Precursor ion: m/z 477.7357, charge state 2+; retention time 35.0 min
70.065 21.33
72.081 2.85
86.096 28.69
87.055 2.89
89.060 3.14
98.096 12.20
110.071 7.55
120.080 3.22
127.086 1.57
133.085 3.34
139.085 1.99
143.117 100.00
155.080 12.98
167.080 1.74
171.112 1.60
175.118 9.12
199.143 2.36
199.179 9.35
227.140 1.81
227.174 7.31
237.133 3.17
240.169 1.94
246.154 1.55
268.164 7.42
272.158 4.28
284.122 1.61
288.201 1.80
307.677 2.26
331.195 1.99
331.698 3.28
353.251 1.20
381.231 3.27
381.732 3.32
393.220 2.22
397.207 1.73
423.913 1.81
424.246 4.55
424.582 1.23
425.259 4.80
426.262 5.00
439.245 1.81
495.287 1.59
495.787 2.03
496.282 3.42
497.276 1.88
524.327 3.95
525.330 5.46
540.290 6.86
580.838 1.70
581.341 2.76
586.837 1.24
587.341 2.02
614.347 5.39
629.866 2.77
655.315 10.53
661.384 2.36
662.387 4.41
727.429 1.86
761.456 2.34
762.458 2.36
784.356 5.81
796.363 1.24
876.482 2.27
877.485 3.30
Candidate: (cam)-LEDFFAR
Estimated confidence: likely
Precursor neutral mass: 953.457 Da
Fragment annotation:
- 175.118: y(1)
- 246.154: y(2)
- 393.220: y(3)
- 540.290: y(4)
- 655.315: y(5)
- 784.356: y(6)
- 171.112: b(1)
- 143.117: a(1)
- 272.158: a(2)
- 86.096: imm(L/I)
- 120.080: imm(F)

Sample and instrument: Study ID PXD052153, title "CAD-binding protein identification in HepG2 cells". The biological material was derived from Homo sapiens. The study asks how CAD (trifunctional carbamoyl-phosphate synthase, aspartate transcarbamoylase, dihydroorotase) promotes cancer cell proliferation. FLAG-tagged CAD was affinity-purified from stably expressing HepG2 cells, and co-purifying proteins were identified by tandem mass spectrometry. The sample: strain: HepG2; material: cell lysate; genotype: stable expression of FLAG-tagged CAD; treatment: pull-down with bait FLAG-CAD; extract: anti-FLAG M2 affinity purification, on-bead tryptic digest. The digesting enzyme was trypsin. Tandem mass spectra were obtained on Q Exactive by means of HCD fragmentation.